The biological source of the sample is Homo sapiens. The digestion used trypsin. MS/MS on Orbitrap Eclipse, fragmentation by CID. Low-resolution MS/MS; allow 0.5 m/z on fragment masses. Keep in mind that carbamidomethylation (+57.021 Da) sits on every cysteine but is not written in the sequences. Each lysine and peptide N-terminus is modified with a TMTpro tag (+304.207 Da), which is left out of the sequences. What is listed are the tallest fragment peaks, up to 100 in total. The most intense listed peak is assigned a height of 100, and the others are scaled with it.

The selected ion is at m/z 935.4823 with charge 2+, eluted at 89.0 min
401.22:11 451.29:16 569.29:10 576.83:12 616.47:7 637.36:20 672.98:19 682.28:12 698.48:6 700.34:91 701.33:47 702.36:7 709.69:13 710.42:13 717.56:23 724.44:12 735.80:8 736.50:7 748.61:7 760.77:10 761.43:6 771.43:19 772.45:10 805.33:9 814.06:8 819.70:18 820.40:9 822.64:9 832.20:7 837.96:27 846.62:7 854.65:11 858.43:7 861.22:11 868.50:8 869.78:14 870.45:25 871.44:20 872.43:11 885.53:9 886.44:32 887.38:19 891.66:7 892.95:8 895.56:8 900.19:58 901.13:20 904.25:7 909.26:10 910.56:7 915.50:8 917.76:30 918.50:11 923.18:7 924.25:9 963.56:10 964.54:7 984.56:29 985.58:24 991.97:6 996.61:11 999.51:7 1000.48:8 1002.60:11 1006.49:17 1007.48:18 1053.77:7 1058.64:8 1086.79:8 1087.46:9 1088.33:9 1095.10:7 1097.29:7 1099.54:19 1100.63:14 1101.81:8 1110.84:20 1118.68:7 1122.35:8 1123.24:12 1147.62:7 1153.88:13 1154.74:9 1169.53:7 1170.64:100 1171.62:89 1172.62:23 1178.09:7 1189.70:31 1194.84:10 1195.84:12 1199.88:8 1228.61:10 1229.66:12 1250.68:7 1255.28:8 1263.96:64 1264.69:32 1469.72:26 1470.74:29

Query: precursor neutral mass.
1868.950 Da, found by subtracting 1.00728 from the m/z and multiplying the difference by 2.

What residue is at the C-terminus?
L/I, leucine or isoleucine.

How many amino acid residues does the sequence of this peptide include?
It contains 15 residues.

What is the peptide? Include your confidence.
GQSFFIDAPDSPATL, 0.99

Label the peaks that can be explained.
{"401.22": "y4", "700.34": "y7", "771.43": "y8", "886.44": "y9", "999.51": "y10", "724.44": "b4", "871.44": "b5", "984.56": "b6", "1099.54": "b7", "1170.64": "b8", "1469.72": "b11", "1250.68": "b9-NH3", "701.33": "y7 isotope", "772.45": "y8 isotope", "872.43": "b5 isotope", "887.38": "y9 isotope", "1100.63": "b7 isotope", "1171.62": "b8 isotope", "1470.74": "b11 isotope"}

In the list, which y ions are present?
y4, y7, y8, y9 and y10.

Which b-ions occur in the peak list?
b4, b5, b6, b7, b8 and b11.

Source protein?
Cytosolic Fe-S cluster assembly factor NUBP1 (NUBP1, P53384), residues 280 to 294.

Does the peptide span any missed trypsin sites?
No site was missed.